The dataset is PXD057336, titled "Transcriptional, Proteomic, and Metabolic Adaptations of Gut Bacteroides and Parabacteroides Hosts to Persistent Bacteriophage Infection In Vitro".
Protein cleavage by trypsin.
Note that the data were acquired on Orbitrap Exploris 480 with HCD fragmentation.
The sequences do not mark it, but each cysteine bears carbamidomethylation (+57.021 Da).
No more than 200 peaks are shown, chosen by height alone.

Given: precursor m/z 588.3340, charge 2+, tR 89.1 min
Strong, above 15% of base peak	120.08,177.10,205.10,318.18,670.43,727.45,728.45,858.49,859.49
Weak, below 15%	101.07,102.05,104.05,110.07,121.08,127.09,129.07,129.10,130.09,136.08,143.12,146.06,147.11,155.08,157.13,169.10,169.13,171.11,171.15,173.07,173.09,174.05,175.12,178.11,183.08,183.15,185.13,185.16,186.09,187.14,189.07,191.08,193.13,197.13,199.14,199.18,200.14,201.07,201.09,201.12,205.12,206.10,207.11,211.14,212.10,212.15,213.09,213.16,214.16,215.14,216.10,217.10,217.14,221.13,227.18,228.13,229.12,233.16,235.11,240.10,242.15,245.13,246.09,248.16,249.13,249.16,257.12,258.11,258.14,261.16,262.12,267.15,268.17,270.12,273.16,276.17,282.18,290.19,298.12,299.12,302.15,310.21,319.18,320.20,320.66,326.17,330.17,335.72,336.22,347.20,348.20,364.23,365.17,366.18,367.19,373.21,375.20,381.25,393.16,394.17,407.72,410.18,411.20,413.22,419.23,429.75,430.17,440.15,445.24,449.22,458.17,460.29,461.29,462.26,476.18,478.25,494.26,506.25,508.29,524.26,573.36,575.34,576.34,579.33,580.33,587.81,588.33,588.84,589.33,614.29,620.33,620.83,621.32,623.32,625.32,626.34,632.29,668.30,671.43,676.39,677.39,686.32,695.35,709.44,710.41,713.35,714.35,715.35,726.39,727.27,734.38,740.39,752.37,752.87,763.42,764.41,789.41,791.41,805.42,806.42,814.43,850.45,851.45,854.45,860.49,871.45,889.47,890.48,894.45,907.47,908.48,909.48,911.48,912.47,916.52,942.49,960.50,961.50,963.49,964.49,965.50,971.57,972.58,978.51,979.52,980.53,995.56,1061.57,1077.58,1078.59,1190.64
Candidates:
* GFIMGPILATR (0.99)
Chemical formula: C54H90N14O13S; Monoisotopic mass: 1174.6533 Da; Error: +0.2 ppm; Measured neutral mass: 1174.653 Da
Assigned peaks: 727.45 -> y7; 858.49 -> y8; 670.43 -> y6; 318.18 -> b3; 205.10 -> b2; 859.49 -> y8+i; 120.08 -> immonium F; 728.45 -> y7+i; 177.10 -> a2; 588.33 -> precursor²⁺; 971.57 -> y9; 217.14 -> int(IM-CO); 671.43 -> y6+i; 183.15 -> int(PI-CO); 460.29 -> y4; 175.12 -> y1; 211.14 -> int(PI); 335.72 -> y6²⁺; 347.20 -> y3; 579.33 -> precursor-H2O²⁺; 173.09 -> int(AT); 972.58 -> y9+i; 155.08 -> int(GP); 233.16 -> int(FI-CO); 319.18 -> b3+i; 104.05 -> immonium M; 478.25 -> a5; 276.17 -> y2; 245.13 -> int(IM); 336.22 -> y6²⁺+i; 860.49 -> y8+2i; 710.41 -> y7-NH3; 206.10 -> b2+i; 189.07 -> int(MG); 573.36 -> y5; 506.25 -> b5; 429.75 -> y8²⁺; 261.16 -> int(FI); 227.18 -> int(IL); 268.17 -> int(GPI); 290.19 -> a3; 381.25 -> int(GPIL); 199.18 -> int(IL-CO); 302.15 -> int(IMG); 121.08 -> immonium F+i; 178.11 -> a2+i; 364.23 -> y7²⁺; 185.13 -> int(LA); 461.29 -> y4+i; 157.13 -> int(LA-CO); 127.09 -> int(GP-CO); 212.15 -> int(PI)+i; 709.44 -> y7-H2O; 449.22 -> b4